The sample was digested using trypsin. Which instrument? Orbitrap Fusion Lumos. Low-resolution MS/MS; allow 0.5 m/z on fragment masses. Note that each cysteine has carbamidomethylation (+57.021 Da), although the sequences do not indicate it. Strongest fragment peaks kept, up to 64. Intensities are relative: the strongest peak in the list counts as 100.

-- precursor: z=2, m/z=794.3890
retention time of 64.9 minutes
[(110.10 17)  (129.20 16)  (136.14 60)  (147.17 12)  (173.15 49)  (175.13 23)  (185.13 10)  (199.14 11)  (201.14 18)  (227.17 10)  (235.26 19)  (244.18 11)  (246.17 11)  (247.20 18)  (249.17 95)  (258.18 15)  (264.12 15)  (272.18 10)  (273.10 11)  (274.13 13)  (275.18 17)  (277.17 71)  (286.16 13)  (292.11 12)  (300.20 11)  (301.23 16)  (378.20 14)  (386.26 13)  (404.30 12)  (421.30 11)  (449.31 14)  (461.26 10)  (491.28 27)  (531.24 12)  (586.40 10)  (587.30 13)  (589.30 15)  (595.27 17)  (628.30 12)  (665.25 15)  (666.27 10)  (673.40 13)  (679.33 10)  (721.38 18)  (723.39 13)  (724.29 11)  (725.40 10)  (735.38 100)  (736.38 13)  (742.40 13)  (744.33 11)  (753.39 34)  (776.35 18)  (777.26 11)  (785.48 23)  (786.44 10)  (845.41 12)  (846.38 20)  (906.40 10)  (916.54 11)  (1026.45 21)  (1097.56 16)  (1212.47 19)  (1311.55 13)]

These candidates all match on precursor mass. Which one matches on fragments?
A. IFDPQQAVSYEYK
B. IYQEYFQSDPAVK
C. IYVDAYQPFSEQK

C fits best.

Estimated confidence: 99%
Fragment ions: 735.38 -> y6; 249.17 -> a2; 277.17 -> b2; 136.14 -> imm(Y); 491.28 -> y4 or b4; 785.48 -> precursor-H2O++; 1026.45 -> y8; 846.38 -> y7-NH3; 1212.47 -> y10; 275.18 -> y2; 1097.56 -> y9 or b9; 258.18 -> y2-NH3; 736.38 -> y6 iso1; 386.26 -> y3-H2O; 1311.55 -> y11; 404.30 -> y3; 147.17 -> y1; 845.41 -> y7-H2O